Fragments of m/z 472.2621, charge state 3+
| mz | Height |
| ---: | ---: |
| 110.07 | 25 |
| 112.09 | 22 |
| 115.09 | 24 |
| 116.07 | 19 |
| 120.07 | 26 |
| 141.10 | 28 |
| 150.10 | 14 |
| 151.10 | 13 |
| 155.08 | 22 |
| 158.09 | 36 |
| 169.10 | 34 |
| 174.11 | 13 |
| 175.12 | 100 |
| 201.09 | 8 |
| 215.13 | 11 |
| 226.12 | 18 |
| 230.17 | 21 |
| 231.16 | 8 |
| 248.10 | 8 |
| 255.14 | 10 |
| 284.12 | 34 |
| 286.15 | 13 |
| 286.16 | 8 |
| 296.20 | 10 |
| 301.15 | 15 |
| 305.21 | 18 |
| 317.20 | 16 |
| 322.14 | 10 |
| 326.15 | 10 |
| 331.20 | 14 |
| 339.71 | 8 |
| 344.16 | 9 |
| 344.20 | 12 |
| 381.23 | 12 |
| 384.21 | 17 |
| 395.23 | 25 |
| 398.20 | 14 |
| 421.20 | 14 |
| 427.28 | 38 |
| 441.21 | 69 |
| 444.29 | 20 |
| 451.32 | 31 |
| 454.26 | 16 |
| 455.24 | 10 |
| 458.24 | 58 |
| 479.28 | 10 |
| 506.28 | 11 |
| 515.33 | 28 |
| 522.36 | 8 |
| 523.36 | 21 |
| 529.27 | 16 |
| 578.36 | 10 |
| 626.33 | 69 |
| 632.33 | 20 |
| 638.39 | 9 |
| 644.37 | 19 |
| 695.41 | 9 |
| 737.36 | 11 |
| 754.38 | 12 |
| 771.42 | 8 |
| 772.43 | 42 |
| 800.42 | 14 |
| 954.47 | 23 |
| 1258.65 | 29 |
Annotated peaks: y_1 +R = 175.12 | y_4 +PGE = 458.24 | y_5 +A = 529.27 | y_6 +P = 626.33 | y_7 +Q = 754.38 | y_9 +AE = 954.47 | b_1++ +[TMTpro]-R = 231.16 | b_3++ +AE = 331.20 | b_4++ +Q = 395.23 | b_6++ +PA = 479.28 | y_1-NH3 = 158.09 | y_2-H2O = 286.15 | y_3-NH3 = 344.16 | y_4-NH3 = 441.21 | y_7-NH3 = 737.36 | b_2-NH3 = 515.33 | b_3-NH3 = 644.37 | b_4-NH3 = 772.43 | int. PA-CO = 141.10 | int. PG = 155.08 | int. PA = 169.10 | int. AE = 201.09 | int. QP = 226.12 | int. PGE = 284.12 | imm(R-NH3) = 112.09 | whole tag = 305.21
Matches:
* [TMTpro]-RAEQPAPGER [firm, 99%]
Modified residues: a TMTpro tag on the N-terminus
Elemental formula: C53[13C]7H100N18[15N]2O19
Calculated mass: 1413.7649 Da
Bonds covered: 6 of 9
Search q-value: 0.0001
Protein: La ribonucleoprotein 1B (Larp1b, F6U5V1)
Protein positions: 33-42
Protein's organism: Mus musculus
Residues the ladder does not order: A2-E3, P7-E9

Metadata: Taxonomy: Mus musculus. Conditions of this sample: material: chondrocytes; extract: total protein (unenriched); fraction: 12. The proteins were cleaved with trypsin. Data acquired on Orbitrap Fusion Lumos.